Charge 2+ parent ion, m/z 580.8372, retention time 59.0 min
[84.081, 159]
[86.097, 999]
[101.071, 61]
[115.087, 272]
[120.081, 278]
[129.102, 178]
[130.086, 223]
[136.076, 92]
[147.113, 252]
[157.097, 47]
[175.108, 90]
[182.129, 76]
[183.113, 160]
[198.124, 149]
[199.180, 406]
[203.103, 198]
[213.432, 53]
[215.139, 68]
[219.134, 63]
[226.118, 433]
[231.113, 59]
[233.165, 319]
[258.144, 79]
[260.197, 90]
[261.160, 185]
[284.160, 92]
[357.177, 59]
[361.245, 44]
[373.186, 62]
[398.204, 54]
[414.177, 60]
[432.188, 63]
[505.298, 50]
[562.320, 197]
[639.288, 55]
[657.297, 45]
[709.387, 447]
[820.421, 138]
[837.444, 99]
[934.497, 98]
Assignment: LIPQFGGSTIK (confidence 99%)
Elemental formula: C54H89N13O15 | Error: -0.2 ppm | Bonds covered: 8 of 10 | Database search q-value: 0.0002 | Source protein: 10 kDa heat shock protein, mitochondrial (HSP10, P38910) | Residues: 74-84 | Organism: Saccharomyces cerevisiae | Measured neutral mass: 1159.660 Da | Termini: one end was not made by the enzyme | Residues the ladder does not order: G7-S8
Peaks accounted for:
84.08,imm. K-NH3
86.10,imm. L/I
101.07,imm. Q
120.08,imm. F
129.10,y1-H2O
130.09,y1-NH3
147.11,y1
198.12,int. PQ-CO
199.18,a2
215.14,int. TI
226.12,int. PQ
260.20,y2
361.25,y3
373.19,int. PQF
505.30,y5
562.32,y6
709.39,y7
820.42,y8-NH3
837.44,y8
934.50,y9

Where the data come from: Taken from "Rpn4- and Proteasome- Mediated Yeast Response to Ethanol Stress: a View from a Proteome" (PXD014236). The sample was taken from Saccharomyces cerevisiae. Conditions of this sample: medium: YPD. Protease: trypsin. Acquisition was done on Q Exactive HF.